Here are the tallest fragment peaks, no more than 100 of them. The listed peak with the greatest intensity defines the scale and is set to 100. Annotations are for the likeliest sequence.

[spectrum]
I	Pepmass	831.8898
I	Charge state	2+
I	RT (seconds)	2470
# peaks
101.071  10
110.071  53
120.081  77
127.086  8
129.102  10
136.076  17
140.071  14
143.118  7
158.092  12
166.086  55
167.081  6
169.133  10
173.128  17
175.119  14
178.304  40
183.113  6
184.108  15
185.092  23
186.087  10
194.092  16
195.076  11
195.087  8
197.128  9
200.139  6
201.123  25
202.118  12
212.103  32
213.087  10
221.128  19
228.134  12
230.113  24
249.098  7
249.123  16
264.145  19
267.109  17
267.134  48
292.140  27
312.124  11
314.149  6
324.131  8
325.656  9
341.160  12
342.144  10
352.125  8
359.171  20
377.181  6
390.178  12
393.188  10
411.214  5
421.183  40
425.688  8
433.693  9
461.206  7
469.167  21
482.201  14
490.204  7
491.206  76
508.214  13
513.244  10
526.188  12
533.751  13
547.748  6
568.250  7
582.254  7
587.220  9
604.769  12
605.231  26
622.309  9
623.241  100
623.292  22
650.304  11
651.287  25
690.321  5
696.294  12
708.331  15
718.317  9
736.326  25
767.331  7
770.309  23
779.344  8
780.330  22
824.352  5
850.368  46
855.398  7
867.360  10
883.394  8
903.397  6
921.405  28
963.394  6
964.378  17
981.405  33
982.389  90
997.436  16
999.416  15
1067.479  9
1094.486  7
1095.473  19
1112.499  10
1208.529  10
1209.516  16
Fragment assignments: a1 at 101.07, Imm-H at 110.07, Imm-F at 120.08, int(NA-CO) at 158.09, y1 at 166.09, int(VT-CO) at 173.13, int(VT-H2O) at 183.11, int(NA) at 186.09, int(GH) at 195.09, int(IN-CO) at 200.14, int(VT) at 201.12, a2 at 202.12, b2-H2O at 212.10, b2-NH3 at 213.09, int(IN) at 228.13, b2 at 230.11, int(HE-H2O) at 249.10, y2-H2O at 249.12, int(HE) at 267.11, y2 at 267.13, int(PGH) at 292.14, int(GHE) at 324.13, b3-H2O at 359.17, b3 at 377.18, b7-H2O^2+ at 390.18, int(PGHE) at 421.18, b8-H2O^2+ at 433.69, int(HESD) at 469.17, b9-H2O^2+ at 491.21, int(PGHES) at 508.21, b5-H2O at 513.24, b10-H2O^2+ at 547.75, b11-H2O^2+ at 604.77, int(PGHESD) at 623.24, b6-H2O at 650.30, b6-NH3 at 651.29, b13-NH3^2+ at 690.32, y13-H2O^2+ at 708.33, b7-H2O at 779.34, b7-NH3 at 780.33, b8-NH3 at 867.36, b9-H2O at 981.41, b9-NH3 at 982.39, b9 at 999.42, b10-H2O at 1094.49, b10-NH3 at 1095.47, b10 at 1112.50, b11-H2O at 1208.53, b11-NH3 at 1209.52
Rank 1: QTFPGHESDINAVTF - 90%
Chemical formula: C74H107N19O25
Precursor mass error: -2.1 ppm
Cleavages seen: 6 of 14
Neutral mass: 1661.765 Da
Cleavage: one end was not made by the enzyme
Residues the ladder does not order: Q1-T2, P4-D9, N11-V13

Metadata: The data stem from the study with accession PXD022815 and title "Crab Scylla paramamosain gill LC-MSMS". The sample was taken from Scylla paramamosain. For digestion, trypsin was used. The measurements used Orbitrap Fusion Lumos as the mass spectrometer and HCD for fragmentation.